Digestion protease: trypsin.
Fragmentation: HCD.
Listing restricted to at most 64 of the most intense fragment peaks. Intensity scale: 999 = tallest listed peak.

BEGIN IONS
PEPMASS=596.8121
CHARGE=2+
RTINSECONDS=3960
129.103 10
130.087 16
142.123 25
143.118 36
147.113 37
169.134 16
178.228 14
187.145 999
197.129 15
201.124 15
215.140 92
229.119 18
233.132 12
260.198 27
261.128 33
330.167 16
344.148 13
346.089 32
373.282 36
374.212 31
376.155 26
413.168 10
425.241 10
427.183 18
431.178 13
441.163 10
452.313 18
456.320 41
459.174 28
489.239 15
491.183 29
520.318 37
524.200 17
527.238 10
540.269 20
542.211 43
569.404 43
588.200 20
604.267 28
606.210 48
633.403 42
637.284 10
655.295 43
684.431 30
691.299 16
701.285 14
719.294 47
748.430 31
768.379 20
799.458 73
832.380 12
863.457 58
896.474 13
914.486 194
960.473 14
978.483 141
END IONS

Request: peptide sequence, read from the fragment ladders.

The precursor's neutral mass is 1191.610 Da, given m/z 596.8121 and charge 2+.

y fragments, read from the C-terminus, starting with one water and one proton (19.018):
y1 147.113: +128.095 = K
y2 260.198: +113.085 = L/I
y3 373.282: +113.084 = L/I
y4 520.318: +147.036 = M(+15.99)
y5 633.403: +113.085 = L/I
y6 748.430: +115.027 = D
y7 863.457: +115.027 = possibly D
y8 978.483: +115.026 = possibly D
Spacing between the final y ion and MH+: 214.13 = a gap, perhaps L/I + T

b ions in order from the N-terminus, measured from a proton (1.007):
b2 215.140: +214.133 = a gap, perhaps L/I + T
b3 330.167: +115.027 = possibly D

Result: [gap 214.133][gap 115.027][gap 115.027]DLM[+15.9949]LLK, incomplete where a mass is shown. Each L may be isoleucine.

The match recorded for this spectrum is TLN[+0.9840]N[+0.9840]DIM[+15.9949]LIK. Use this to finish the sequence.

TL weighs 214.132, for the gap of 214.133.
N[+0.9840] weighs 115.027, for the gap of 115.027.
N[+0.9840] weighs 115.027, for the gap of 115.027.
Its calculated mass is 1191.606 Da, and the precursor gives 1191.610.

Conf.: 0.99
Peak annotations:
m/z 129.10: y1-H2O
m/z 130.09: y1-NH3
m/z 147.11: y1
m/z 187.15: a2
m/z 197.13: b2-H2O
m/z 201.12: internal-LN[+0.9840]-CO
m/z 215.14: b2
m/z 229.12: internal-LN[+0.9840]
m/z 233.13: internal-IM[+15.9949]-CO
m/z 260.20: y2
m/z 261.13: internal-IM[+15.9949]
m/z 330.17: b3
m/z 344.15: internal-LN[+0.9840]N[+0.9840]
m/z 346.09: internal-N[+0.9840]N[+0.9840]D
m/z 373.28: y3
m/z 374.21: internal-IM[+15.9949]L
m/z 376.16: internal-DIM[+15.9949]
m/z 427.18: b4-H2O
m/z 456.32: y4-CH4SO
m/z 459.17: internal-LN[+0.9840]N[+0.9840]D
m/z 489.24: internal-DIM[+15.9949]L
m/z 491.18: internal-N[+0.9840]DIM[+15.9949]
m/z 520.32: y4
m/z 542.21: b5-H2O
m/z 569.40: y5-CH4SO
m/z 633.40: y5
m/z 655.30: b6-H2O
m/z 684.43: y6-CH4SO
m/z 748.43: y6
m/z 799.46: y7-CH4SO
m/z 863.46: y7
m/z 914.49: y8-CH4SO
m/z 960.47: y8-H2O
m/z 978.48: y8